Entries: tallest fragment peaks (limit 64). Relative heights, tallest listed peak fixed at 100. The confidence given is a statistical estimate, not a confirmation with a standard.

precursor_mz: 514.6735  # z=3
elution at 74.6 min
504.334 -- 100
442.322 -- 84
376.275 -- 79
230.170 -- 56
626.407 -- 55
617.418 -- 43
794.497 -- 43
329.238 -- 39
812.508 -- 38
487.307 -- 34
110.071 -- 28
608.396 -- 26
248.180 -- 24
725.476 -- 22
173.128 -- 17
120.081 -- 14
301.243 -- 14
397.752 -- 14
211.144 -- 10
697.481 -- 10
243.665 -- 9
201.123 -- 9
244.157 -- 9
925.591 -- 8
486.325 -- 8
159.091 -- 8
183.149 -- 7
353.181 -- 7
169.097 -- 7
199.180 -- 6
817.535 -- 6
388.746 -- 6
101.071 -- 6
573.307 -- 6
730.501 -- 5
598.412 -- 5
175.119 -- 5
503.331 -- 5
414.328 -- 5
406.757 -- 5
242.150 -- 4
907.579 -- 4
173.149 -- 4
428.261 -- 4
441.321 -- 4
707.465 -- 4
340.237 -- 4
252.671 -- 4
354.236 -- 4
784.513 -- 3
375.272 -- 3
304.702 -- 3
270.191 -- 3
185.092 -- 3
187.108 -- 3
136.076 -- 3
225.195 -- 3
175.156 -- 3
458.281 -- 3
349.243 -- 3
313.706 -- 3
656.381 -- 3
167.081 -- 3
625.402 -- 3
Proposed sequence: [TMT6plex]-VLPSVSLLQK[TMT6plex] (confident, 99%)
PTMs: a TMT 6/10/11-plex tag on the N-terminus and a TMT 6/10/11-plex tag on K10
Formula: C66[13C]8H130N14[15N]2O18
Error: +1.9 ppm
Bonds covered: 8 of 9
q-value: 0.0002
Order not fixed by the main ion series: P3-S4
Ion assignments:
504.334	y2
442.322	b2
376.275	y1
230.170	whole tag
626.407	b4
617.418	y3
794.497	b6-H2O
329.238	b1
812.508	b6
487.307	y2-NH3
608.396	b4-H2O
725.476	b5
173.128	internal SL-CO
301.243	a1
211.144	internal LP
697.481	a5
201.123	internal SL
244.157	y2-NH3++
925.591	b7
486.325	y2-H2O
183.149	internal LP-CO
169.097	internal SV-H2O
817.535	y5
101.071	Q immonium
730.501	y4
598.412	a4
414.328	a2
242.150	internal LQ
907.579	b7-H2O
707.465	b5-H2O
252.671	y2++
784.513	a6
185.092	internal PS
187.108	internal SV
167.081	internal PS-H2O

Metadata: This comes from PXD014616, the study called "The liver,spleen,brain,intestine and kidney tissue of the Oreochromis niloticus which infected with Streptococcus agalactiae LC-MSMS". Derived from Oreochromis niloticus niloticus. Recorded for this sample: fraction: 10. Digestion was done with trypsin. Data were collected with HCD fragmentation on Q Exactive.